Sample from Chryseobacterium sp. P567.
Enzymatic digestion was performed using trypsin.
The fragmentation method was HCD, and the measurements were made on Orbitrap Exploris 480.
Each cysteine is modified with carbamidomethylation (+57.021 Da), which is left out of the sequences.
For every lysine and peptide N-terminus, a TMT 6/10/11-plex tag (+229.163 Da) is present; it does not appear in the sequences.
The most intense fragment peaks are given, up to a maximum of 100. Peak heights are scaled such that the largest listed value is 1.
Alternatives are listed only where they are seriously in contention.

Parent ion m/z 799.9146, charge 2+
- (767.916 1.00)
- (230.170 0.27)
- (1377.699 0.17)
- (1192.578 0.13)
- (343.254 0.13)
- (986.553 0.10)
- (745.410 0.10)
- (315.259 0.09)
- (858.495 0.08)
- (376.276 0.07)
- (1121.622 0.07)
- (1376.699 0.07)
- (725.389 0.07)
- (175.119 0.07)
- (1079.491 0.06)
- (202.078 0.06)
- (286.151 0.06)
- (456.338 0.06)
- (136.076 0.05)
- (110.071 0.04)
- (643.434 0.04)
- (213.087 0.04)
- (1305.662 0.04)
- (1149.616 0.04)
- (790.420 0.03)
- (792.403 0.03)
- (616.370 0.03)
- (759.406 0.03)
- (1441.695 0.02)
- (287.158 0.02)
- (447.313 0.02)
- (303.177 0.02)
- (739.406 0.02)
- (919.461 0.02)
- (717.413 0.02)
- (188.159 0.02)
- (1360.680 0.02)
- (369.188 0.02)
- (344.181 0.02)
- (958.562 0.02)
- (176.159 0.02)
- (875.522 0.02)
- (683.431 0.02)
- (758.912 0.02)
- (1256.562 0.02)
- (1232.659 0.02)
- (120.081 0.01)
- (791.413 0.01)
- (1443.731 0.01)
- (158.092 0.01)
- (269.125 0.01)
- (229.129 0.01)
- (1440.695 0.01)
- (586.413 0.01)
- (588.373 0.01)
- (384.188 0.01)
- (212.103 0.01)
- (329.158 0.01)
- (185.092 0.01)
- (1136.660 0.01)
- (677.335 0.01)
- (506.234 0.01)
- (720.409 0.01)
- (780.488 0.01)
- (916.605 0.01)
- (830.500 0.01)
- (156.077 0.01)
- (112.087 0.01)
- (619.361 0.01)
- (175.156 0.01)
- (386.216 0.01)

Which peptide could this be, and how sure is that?
ILCELQYM[+15.9949]QR
Probability: 0.99

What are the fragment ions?
immonium R-NH3: 112.087
immonium Y: 136.076
y_1-NH3: 158.092
y_1: 175.119
whole tag: 230.170
y_2-NH3: 286.151
y_2: 303.177
a_1: 315.259
b_1: 343.254
y_3-CH4SO: 386.216
b_2: 456.338
a_3: 588.373
b_3: 616.370
y_5-CH4SO: 677.335
a_4: 717.413
b_4: 745.410
precursor-CH4SO(2+): 767.916
y_6-CH4SO: 790.420
a_5: 830.500
b_5: 858.495
y_7-CH4SO: 919.461
a_6: 958.562
b_6: 986.553
y_8-CH4SO: 1079.491
a_7: 1121.622
b_7: 1149.616
y_9-CH4SO: 1192.578
b_8-CH4SO: 1232.659

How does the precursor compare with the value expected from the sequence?
-0.8 ppm, based on a calculated m/z of 799.9152.